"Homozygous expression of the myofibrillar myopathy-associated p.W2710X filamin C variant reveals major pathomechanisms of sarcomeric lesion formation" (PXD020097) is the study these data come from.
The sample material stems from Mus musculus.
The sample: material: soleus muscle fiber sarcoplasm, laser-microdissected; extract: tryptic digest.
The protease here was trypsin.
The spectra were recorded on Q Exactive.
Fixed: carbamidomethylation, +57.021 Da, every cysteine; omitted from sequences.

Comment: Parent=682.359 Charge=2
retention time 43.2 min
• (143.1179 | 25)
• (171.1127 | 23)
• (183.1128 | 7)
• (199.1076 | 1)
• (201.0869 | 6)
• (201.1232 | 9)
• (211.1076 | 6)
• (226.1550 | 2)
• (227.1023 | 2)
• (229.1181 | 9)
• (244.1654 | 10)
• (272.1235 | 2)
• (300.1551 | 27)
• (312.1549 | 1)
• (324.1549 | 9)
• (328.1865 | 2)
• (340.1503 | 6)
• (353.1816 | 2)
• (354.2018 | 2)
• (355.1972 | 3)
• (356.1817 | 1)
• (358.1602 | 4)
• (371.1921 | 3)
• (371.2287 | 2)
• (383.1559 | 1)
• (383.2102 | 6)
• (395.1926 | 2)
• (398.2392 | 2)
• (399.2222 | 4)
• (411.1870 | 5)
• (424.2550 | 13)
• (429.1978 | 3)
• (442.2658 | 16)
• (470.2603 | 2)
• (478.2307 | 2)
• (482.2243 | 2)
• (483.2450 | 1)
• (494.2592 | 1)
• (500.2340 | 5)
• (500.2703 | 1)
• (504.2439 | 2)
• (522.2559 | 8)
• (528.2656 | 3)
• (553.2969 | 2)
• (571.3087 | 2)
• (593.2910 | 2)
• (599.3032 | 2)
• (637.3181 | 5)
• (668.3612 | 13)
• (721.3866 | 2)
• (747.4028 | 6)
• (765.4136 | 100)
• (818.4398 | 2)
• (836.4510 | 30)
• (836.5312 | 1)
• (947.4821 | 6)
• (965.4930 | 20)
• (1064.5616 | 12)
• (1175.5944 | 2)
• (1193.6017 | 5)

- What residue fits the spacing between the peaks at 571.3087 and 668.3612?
  The spacing of 97.0525 matches proline (P), whose residue mass is 97.0528.

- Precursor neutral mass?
  The value is 1362.703 Da, the product of (m/z − 1.00728) and 2.

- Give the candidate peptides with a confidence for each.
  AVEVEAPPEPTPK [99%]

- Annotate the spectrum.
  244.1654 → y_2
442.2658 → y_4
571.3087 → y_5
668.3612 → y_6
765.4136 → y_7
383.2102 → y_7++
836.4510 → y_8
965.4930 → y_9
483.2450 → y_9++
1064.5616 → y_10
1193.6017 → y_11
171.1127 → b_2
300.1551 → b_3
399.2222 → b_4
528.2656 → b_5
599.3032 → b_6
226.1550 → y_2-H2O
328.1865 → y_3-NH3
424.2550 → y_4-H2O
553.2969 → y_5-H2O
747.4028 → y_7-H2O
818.4398 → y_8-H2O
947.4821 → y_9-H2O
1175.5944 → y_11-H2O
143.1179 → a_2
371.2287 → a_4
500.2703 → a_5
199.1076 → internal PT
201.0869 → internal EA
201.1232 → internal VE-CO
211.1076 → internal VE-H2O
227.1023 → internal PE
229.1181 → internal VE
324.1549 → internal PPE
340.1503 → internal EVE-H2O
358.1602 → internal EVE
395.1926 → internal EAPP
429.1978 → internal EVEA
522.2559 → internal PPEPT